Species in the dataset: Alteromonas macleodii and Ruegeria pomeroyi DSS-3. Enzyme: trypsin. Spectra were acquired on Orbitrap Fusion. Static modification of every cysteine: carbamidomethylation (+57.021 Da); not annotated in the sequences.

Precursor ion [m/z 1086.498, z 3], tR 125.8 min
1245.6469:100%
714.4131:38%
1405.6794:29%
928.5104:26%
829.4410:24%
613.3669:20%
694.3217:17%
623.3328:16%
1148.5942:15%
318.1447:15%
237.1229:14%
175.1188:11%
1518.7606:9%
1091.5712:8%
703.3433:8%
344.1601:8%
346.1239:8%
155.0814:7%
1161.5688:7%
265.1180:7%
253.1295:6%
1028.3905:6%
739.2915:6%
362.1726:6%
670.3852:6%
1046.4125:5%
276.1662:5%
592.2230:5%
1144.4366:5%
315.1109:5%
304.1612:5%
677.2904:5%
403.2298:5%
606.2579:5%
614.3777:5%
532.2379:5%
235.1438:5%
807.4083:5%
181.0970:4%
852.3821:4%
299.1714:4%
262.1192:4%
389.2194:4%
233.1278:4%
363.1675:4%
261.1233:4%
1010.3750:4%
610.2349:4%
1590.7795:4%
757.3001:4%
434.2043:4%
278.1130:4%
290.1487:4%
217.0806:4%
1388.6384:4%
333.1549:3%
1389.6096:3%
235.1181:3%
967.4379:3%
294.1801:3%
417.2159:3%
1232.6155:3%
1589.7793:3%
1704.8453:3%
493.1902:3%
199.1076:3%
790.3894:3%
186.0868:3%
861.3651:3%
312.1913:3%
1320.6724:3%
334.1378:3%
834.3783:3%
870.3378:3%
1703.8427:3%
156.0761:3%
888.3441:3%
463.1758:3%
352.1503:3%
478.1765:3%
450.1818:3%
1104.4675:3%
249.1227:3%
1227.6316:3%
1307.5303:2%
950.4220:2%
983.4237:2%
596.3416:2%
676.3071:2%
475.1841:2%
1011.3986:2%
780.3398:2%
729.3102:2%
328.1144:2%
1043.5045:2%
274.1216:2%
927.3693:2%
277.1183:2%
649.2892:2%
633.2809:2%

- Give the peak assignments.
  y1 175.1188, y2 304.1612, y3 403.2298, y5 613.3669, y6 714.4131, y7 829.4410, y8 928.5104, y9 1091.5712, y10 1148.5942, y11 1245.6469, y11²⁺ 623.3328, y12 1405.6794, y12²⁺ 703.3433, y13 1518.7606, y15 1703.8427, b2 265.1180, b3 352.1503, b5 610.2349, b6 757.3001, b7 888.3441, b9 1046.4125, y5-NH3 596.3416, y11-H2O 1227.6316, y12-NH3 1388.6384, b3-H2O 334.1378, b5-H2O 592.2230, b6-H2O 739.2915, b7-H2O 870.3378, a2 237.1229, a6 729.3102, int(PG) 155.0814, int(TP-H2O) 181.0970, int(NA) 186.0868, int(TP) 199.1076, int(SE) 217.0806, int(PY-CO) 233.1278, int(TF) 249.1227, int(PY) 261.1233, int(FN) 262.1192, int(LC) 274.1216, int(EF) 277.1183, int(TPI-H2O) 294.1801, int(NAL) 299.1714, int(TPI) 312.1913, int(CPG) 315.1109, int(PGY) 318.1447, int(SEE-H2O) 328.1144, int(FNA) 333.1549, int(TPY-H2O) 344.1601, int(SEE) 346.1239, int(TPY) 362.1726, int(TFN) 363.1675, int(PGYV) 417.2159, int(TFNA) 434.2043, int(CPGY) 478.1765, int(SEEF) 493.1902, int(PGYVD) 532.2379, int(PYTFNA) 694.3217, y15 M+1 1704.8453

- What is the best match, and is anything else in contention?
  #1 TYSEEFMGTPYTFNALCPGYVDTPIVER	0.99

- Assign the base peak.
  The signal at m/z 1245.6469 is annotated y11: the last 11 residues (PGYVDTPIVER), charge 1+.

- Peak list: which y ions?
  y1, y2, y3, y5, y6, y7, y8, y9, y10, y11, y12, y13 and y15.